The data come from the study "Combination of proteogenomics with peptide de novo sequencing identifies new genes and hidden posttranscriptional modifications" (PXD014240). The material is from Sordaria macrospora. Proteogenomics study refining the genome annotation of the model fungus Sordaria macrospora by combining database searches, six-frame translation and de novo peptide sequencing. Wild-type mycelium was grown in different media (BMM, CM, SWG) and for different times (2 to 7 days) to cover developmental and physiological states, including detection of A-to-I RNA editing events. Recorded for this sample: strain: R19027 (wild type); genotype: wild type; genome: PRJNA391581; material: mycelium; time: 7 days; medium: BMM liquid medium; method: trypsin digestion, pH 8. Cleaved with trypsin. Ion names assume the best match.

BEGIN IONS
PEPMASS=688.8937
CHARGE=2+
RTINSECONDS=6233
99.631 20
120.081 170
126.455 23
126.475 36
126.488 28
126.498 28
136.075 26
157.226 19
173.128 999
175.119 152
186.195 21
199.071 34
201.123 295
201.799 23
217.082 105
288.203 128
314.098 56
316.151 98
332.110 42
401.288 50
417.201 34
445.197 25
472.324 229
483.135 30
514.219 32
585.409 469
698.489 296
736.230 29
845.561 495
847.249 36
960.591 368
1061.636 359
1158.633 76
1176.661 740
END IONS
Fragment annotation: immonium F at 120.081, a2 at 173.128, y1 at 175.119, internal DT-H2O at 199.071, b2 at 201.123, internal DT at 217.082, y2 at 288.203, internal DTD-H2O at 314.098, b3 at 316.151, internal DTD at 332.110, y3 at 401.288, b4 at 417.201, internal LDTD at 445.197, y4 at 472.324, b5-H2O at 514.219, y5 at 585.409, y6 at 698.489, y7 at 845.561, y8 at 960.591, y9 at 1061.636, y10 at 1176.661
Call: SLDTDFLLAIIR, 0.99
PTMs: none | Mass error: +1.3 ppm | Intensity explained: 93% | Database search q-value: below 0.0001 | From protein: Uncharacterized protein (SMACR_03214, A0A8S8ZYW8) | Position in protein: 757-768 | Precursor neutral mass: 1375.773 Da | Order not shown by the fragments: S1-L2